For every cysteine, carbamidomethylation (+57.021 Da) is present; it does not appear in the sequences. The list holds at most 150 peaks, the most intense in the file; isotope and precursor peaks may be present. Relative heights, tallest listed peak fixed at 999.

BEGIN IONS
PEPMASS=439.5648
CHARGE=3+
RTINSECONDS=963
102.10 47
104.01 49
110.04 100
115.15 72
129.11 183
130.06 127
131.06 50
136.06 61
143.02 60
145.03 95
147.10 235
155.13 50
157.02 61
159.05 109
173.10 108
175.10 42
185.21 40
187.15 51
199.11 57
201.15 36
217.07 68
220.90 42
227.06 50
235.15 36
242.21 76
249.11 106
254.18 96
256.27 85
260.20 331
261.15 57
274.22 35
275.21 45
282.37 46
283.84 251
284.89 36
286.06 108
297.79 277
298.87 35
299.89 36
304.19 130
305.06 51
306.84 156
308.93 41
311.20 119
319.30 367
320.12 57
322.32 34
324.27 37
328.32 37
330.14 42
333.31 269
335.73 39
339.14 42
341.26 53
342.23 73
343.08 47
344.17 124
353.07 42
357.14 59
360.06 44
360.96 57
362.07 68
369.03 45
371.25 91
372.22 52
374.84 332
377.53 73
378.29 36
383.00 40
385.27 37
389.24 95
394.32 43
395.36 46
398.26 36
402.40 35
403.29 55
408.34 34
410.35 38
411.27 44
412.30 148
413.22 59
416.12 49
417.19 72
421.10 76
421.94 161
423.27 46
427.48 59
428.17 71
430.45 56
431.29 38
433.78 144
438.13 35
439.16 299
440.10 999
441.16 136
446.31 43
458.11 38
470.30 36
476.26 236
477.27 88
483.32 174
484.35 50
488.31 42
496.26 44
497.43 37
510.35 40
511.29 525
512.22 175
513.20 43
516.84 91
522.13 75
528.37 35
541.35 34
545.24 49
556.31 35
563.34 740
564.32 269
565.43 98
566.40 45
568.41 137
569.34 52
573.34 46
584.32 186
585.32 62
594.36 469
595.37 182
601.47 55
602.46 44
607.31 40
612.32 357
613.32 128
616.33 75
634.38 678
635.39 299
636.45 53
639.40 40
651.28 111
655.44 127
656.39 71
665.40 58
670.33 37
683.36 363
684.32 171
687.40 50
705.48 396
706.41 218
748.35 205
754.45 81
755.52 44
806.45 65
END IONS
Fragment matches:
129.11 → a1
260.20 → y2
389.24 → y3
476.26 → y4
616.33 → y6-H2O
683.36 → b7
Assignment: RPGEATAASSEIK
Chance of being right: 90%
Modified residues: none
Formula: C54H93N17O21
Calculated mass: 1315.6732 Da
Matched intensity: 8%
Cleavages seen: 4 of 12
Observed mass: 1315.673 Da
Order not shown by the fragments: R1-A7, A8-S9, I12-K13

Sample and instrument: Recorded for this sample: run type: standard. Peptides were fragmented with HCD. Material: synthetic peptides.